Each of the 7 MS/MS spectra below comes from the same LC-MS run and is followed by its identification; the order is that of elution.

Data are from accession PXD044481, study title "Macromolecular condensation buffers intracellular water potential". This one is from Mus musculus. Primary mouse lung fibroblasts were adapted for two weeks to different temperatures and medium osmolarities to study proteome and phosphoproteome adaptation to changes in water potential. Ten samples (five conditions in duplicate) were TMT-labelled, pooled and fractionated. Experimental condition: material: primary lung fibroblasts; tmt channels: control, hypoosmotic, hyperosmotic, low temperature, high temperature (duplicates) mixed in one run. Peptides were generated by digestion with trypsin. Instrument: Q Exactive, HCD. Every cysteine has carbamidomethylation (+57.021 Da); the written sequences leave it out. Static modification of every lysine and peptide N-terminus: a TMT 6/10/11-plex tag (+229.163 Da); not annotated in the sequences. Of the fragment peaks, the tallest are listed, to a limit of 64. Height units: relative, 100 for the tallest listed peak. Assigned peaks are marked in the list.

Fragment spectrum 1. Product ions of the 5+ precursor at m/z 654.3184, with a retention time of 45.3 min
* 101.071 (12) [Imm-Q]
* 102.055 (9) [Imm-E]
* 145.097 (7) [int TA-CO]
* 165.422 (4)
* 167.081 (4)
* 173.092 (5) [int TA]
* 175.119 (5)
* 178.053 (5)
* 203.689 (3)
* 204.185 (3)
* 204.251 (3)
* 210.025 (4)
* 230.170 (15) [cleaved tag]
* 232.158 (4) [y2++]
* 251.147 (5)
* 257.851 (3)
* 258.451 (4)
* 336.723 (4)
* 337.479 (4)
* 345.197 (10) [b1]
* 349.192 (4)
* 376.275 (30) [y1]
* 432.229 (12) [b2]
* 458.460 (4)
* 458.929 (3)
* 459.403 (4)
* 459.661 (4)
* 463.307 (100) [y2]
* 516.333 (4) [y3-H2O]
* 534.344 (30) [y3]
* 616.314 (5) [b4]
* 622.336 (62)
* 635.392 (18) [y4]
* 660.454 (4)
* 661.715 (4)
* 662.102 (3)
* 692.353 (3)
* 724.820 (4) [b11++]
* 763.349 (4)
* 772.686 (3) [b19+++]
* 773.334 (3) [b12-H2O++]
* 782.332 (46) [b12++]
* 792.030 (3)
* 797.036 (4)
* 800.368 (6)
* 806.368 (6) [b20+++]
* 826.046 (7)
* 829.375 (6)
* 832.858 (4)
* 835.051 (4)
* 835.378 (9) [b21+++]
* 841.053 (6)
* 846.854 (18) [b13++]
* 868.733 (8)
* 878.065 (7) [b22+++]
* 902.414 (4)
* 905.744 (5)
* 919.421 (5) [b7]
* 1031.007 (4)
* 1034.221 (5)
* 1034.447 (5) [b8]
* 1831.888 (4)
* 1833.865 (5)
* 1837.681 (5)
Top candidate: DSPSSSEDREEDEPSSRPVTSQTASK as its M+1 isotope
Probability correct: 0.98
Runners-up: none in contention
Modified residues: only the fixed ones; Share of listed intensity explained: 61%

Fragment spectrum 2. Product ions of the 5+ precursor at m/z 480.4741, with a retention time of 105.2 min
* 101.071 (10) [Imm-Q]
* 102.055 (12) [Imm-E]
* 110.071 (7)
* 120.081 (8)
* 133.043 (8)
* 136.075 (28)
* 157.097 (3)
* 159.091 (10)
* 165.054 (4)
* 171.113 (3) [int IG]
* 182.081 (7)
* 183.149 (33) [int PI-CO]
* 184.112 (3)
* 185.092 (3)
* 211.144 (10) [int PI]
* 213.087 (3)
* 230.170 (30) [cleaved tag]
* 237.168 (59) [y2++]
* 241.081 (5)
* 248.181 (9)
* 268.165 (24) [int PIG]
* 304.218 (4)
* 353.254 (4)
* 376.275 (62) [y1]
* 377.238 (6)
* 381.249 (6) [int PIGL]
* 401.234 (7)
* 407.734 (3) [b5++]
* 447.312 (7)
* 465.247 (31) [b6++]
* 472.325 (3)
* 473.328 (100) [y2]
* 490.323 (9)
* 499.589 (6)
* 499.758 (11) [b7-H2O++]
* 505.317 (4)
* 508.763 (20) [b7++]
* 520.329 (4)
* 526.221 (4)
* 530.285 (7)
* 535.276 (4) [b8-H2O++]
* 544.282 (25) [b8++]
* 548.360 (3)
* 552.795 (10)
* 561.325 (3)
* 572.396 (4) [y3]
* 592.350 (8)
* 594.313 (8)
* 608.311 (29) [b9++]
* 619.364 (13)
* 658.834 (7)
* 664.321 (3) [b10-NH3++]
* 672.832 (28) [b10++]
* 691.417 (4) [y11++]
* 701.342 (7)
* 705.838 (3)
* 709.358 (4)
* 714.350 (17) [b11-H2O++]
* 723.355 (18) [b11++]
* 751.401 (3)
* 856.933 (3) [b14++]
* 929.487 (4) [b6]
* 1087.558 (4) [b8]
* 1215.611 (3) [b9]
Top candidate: RLEGEDSAQETPIGLVPK as its M+1 isotope
Probability correct: 0.99
Runners-up: none in contention
Modified residues: only the fixed ones; Share of listed intensity explained: 71%

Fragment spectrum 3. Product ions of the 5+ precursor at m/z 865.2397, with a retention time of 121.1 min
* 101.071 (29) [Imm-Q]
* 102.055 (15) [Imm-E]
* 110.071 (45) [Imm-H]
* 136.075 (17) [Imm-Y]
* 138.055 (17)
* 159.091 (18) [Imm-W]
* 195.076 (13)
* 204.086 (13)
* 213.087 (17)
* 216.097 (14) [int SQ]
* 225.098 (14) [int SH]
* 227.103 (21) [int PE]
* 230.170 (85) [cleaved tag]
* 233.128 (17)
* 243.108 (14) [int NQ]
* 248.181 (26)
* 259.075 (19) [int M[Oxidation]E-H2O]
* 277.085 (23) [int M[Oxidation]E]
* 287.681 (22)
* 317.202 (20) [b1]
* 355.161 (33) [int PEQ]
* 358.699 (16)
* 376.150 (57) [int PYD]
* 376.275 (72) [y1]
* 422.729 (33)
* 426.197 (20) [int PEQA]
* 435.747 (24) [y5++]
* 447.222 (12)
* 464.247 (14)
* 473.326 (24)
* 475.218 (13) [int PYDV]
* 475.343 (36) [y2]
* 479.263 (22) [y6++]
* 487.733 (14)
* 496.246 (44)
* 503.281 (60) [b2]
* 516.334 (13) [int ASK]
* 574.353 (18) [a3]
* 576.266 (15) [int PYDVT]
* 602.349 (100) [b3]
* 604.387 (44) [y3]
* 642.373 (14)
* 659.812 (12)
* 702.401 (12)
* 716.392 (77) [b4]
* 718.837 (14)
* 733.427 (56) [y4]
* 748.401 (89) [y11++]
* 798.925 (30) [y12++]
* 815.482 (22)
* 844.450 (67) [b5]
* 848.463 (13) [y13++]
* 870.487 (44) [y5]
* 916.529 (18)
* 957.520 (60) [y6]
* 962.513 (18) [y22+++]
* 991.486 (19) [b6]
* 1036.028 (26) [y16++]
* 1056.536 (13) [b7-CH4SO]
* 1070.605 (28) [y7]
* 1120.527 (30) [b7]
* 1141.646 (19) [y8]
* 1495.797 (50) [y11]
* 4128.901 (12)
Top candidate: SWVNQM[Oxidation]ESQTGEASKLPYDVTPEQALSHEEVK as its M+1 isotope
Probability correct: 0.90
Runners-up: SWVNQM[Oxidation]ESQ[Deamidated]TGEASKLPYDVTPEQALSHEEVK - 0.10
Either deamidation, or the instrument picked a heavier isotope.
Modified residues: oxidation on M6; Share of listed intensity explained: 80%

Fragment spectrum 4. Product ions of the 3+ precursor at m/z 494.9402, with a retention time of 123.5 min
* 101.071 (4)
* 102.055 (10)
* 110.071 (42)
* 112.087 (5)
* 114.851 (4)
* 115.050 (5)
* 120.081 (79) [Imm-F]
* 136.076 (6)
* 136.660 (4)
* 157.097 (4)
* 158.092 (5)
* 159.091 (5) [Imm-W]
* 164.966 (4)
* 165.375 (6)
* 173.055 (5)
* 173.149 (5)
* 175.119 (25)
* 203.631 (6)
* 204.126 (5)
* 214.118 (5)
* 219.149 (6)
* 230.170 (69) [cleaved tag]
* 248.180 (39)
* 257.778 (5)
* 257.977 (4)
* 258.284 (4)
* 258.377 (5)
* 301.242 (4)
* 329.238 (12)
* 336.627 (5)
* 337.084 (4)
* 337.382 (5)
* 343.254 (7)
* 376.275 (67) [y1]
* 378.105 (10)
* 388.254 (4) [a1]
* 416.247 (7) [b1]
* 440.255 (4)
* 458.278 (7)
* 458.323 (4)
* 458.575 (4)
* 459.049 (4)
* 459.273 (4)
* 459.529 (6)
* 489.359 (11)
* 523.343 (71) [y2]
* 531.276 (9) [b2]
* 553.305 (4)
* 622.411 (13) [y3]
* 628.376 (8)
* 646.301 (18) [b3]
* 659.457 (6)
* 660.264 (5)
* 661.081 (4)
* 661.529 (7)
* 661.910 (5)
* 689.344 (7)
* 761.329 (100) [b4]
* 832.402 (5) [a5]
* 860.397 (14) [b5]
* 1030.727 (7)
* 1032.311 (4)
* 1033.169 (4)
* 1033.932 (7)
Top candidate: WDDDVVFK as its M+1 isotope
Probability correct: 0.99
Runners-up: none in contention
Modified residues: only the fixed ones; Share of listed intensity explained: 55%

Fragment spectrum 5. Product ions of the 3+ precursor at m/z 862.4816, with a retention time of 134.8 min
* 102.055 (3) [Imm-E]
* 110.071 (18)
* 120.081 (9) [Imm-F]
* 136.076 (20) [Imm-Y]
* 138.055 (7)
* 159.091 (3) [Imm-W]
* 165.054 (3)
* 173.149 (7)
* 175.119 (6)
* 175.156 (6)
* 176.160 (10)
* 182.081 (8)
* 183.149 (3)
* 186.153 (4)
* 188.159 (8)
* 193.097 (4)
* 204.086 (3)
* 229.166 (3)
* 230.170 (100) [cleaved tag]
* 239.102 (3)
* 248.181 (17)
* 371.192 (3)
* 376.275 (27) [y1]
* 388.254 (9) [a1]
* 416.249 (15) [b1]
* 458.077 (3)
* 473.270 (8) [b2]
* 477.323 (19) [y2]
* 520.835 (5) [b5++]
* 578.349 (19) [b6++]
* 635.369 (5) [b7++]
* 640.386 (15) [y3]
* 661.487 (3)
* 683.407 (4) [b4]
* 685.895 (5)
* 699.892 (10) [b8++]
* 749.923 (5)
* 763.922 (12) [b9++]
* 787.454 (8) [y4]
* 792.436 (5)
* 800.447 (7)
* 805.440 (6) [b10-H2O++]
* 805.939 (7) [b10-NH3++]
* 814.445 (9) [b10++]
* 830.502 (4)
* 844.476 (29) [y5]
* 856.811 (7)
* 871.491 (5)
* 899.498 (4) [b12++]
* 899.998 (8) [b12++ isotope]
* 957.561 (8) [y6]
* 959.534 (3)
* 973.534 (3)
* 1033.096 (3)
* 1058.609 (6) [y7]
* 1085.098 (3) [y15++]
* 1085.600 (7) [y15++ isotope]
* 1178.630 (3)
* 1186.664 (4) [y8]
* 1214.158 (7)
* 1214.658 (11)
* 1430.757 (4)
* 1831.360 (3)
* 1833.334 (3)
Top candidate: WGPLKDNEQTIGFYTK as its M+1 isotope
Probability correct: 0.99
Runners-up: none in contention
Modified residues: only the fixed ones; Share of listed intensity explained: 66%

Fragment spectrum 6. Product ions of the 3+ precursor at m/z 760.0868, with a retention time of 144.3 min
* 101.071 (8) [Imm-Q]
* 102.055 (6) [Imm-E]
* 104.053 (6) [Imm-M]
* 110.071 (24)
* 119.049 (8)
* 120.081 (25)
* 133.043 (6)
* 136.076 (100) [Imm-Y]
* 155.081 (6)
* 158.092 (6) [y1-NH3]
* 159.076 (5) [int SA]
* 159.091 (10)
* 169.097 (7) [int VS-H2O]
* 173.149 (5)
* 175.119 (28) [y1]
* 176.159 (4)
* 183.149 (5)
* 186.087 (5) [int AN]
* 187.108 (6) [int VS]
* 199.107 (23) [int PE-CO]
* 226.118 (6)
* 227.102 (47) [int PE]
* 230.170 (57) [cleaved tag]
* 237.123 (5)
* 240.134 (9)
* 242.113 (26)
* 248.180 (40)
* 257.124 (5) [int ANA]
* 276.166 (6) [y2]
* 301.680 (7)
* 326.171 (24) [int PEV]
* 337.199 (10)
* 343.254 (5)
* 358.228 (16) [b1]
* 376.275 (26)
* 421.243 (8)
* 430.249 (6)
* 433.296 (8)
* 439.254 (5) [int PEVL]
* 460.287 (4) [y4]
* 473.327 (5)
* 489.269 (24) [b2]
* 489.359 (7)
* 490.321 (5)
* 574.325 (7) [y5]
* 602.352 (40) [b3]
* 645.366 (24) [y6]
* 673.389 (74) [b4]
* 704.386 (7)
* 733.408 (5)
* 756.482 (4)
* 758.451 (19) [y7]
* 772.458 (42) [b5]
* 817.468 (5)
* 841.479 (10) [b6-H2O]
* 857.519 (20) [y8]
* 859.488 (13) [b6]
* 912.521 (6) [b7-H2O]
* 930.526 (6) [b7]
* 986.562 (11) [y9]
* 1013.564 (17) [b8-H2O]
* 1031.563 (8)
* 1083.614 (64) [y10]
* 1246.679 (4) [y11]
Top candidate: QMLAVSATYPEVLANALTR as its M+1 isotope
Probability correct: 0.99
Runners-up: none in contention
Modified residues: only the fixed ones; Share of listed intensity explained: 72%

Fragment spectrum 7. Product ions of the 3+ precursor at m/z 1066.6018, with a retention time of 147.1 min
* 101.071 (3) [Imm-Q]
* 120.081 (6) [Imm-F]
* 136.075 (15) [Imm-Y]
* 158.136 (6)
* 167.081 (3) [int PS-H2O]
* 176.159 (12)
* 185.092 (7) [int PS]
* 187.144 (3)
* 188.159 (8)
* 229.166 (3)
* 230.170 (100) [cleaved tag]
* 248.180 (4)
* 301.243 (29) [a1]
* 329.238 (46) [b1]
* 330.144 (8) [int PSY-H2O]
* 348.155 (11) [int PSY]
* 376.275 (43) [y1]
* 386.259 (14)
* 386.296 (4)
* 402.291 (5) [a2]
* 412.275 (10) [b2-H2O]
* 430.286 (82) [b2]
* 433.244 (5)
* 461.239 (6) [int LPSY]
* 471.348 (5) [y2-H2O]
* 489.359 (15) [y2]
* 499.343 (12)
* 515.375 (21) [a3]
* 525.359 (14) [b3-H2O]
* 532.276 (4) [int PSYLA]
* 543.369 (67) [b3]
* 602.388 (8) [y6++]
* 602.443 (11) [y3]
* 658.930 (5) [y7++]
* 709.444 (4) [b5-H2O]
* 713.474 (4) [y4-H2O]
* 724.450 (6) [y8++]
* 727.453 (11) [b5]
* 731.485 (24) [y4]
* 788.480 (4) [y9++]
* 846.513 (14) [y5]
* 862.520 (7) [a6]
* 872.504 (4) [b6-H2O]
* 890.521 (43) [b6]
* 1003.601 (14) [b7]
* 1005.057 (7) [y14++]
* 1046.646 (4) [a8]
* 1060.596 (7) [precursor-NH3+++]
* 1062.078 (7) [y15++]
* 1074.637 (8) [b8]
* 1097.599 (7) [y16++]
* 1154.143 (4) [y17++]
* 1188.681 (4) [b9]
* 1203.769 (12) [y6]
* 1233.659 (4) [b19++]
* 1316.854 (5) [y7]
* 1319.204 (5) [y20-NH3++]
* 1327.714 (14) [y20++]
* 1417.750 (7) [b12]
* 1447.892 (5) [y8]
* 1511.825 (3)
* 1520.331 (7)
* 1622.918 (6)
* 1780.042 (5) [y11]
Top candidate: VTLPSYLANGGDGFQMIKDELLK as its M+1 isotope
Probability correct: 0.99
Runners-up: none in contention
Modified residues: only the fixed ones; Share of listed intensity explained: 90%